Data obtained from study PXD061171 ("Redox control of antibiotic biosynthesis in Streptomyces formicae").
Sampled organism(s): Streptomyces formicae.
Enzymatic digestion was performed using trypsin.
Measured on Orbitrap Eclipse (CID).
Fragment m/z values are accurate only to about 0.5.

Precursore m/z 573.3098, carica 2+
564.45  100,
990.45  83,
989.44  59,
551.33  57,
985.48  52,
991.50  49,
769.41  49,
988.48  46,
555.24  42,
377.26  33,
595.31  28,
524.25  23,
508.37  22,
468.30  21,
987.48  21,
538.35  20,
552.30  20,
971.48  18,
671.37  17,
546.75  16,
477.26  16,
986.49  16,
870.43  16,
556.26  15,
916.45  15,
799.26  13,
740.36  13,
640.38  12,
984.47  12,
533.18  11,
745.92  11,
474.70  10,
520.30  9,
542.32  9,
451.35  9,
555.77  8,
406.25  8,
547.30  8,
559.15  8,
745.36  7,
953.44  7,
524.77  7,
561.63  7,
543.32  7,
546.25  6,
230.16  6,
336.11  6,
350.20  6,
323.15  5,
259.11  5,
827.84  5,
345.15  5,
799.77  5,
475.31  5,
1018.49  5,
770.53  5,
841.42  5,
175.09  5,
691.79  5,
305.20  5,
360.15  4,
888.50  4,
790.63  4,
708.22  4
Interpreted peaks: [(175.09, "y1 +R"), (377.26, "y3 +TT"), (740.36, "y6 +AYE"), (406.25, "b1 +(tmtpro)-T"), (477.26, "b2 +A"), (640.38, "b3 +Y"), (769.41, "b4 +E"), (870.43, "b5 +T"), (971.48, "b6 +T"), (259.11, "y2-17"), (360.15, "y3-17"), (953.44, "b6-18"), (564.45, "prec-18^2"), (770.53, "b4 isotope")]
First choice: (tmtpro)-TAYETTR
Conf.: very strong
Other contenders: none
Share of listed intensity explained: 26%; Precursor neutral mass: 1144.605 Da; Order not shown by the fragments: none